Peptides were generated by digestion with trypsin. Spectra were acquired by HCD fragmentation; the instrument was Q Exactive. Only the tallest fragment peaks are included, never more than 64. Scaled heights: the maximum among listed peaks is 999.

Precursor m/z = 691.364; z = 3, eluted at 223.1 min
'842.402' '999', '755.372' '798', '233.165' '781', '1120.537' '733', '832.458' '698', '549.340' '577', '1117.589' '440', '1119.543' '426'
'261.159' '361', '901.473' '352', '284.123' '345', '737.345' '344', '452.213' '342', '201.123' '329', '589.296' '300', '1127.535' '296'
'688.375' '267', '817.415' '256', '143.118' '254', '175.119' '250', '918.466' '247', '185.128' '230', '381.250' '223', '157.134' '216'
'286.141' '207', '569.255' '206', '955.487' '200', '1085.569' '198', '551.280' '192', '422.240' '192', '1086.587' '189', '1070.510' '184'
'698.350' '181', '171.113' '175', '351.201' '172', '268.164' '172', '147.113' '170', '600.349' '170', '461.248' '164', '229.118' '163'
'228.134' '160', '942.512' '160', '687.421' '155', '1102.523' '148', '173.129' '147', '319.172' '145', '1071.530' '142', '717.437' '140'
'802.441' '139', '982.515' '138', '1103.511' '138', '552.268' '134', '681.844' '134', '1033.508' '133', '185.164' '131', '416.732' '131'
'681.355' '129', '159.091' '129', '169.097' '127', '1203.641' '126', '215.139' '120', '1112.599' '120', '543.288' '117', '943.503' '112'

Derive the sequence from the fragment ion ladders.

Precursor m/z 691.364 at 3+ works out to 2071.070 Da neutral mass.

y ladder as read from the C-terminus, with water plus a proton (19.018) as the base:
y1 147.113: +128.095 = K
y3 351.201: +204.088 = a gap that fits F + G (order open)
y4 422.240: +71.039 = A
y5 551.280: +129.040 = E
y6 698.350: +147.070 = F
y7 755.372: +57.022 = G
y8 842.402: +87.030 = S
y9 955.487: +113.085 = L/I
y10 1070.510: +115.023 = D
y11 1127.535: +57.025 = G
Beyond the last y ion, up to the whole peptide (MH+): 944.54 = an open gap

Here is the b series, read from the N-terminus and starting from a proton (1.007):
b1 171.113: +170.106 = L/I with the terminal +57.02
b2 268.164: +97.051 = P
b3 381.250: +113.086 = L/I
b5 549.340: +168.090 = a gap that fits A + P (order open)
b7 717.437: +168.097 = a gap that fits A + P (order open)
b8 832.458: +115.021 = D
b? 1117.589: +285.131 = a gap that fits E + R, or V + W (order open)

Joining the ladders at b 832.458 and y 1127.535: 113.09 = L/I

From these steps alone: [Carbamidomethyl]-LPL{168.090}{168.097}DLGDLSGFEA{204.088}K. L = Leu or Ile.

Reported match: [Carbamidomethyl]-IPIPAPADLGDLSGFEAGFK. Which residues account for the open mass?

168.090 Da is PA, whose residues add up to 168.090.
168.097 Da is PA, whose residues add up to 168.090.
204.088 Da is GF, whose residues add up to 204.090.
Its calculated mass is 2071.063 Da, and the precursor gives 2071.070.

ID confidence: 0.90
Annotated peaks: 147.113 -> y1, 351.201 -> y3, 422.240 -> y4, 551.280 -> y5, 698.350 -> y6, 755.372 -> y7, 842.402 -> y8, 955.487 -> y9, 1070.510 -> y10, 1127.535 -> y11, 171.113 -> b1, 268.164 -> b2, 381.250 -> b3, 549.340 -> b5, 717.437 -> b7, 832.458 -> b8, 1117.589 -> b11, 143.118 -> a1, 284.123 -> int PAD, 286.141 -> int DLG, 452.213 -> int PAPAD, 569.255 -> int PADLGD